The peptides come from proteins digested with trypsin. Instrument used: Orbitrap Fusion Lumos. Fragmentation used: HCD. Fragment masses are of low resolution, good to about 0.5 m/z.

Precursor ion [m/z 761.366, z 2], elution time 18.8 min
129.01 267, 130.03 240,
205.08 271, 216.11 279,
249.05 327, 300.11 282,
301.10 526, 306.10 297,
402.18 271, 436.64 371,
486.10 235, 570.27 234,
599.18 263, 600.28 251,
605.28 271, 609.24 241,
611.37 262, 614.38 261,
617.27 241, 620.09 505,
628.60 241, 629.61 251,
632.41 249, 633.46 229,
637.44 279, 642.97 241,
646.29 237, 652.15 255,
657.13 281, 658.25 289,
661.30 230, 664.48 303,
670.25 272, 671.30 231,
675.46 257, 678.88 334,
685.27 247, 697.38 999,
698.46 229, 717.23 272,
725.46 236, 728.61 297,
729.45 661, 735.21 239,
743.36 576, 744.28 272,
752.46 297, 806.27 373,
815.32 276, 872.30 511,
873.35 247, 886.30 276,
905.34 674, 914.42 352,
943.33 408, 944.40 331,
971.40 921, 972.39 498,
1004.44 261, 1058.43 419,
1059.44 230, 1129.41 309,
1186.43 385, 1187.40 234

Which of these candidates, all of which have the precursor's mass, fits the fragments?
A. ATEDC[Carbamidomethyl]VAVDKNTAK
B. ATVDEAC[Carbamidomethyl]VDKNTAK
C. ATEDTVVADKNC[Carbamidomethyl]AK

Candidate C, ATEDTVVADKNC[Carbamidomethyl]AK. The b and y ion matches total 2 for A, 2 for B and 8 for C.

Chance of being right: 99%
Fragment annotation: 620.09 (y5), 735.21 (y6), 806.27 (y7), 905.34 (y8), 1004.44 (y9), 675.46 (y12^2+), 617.27 (b6), 129.01 (y1-H2O), 599.18 (b6-H2O), 752.46 (p-H2O^2+)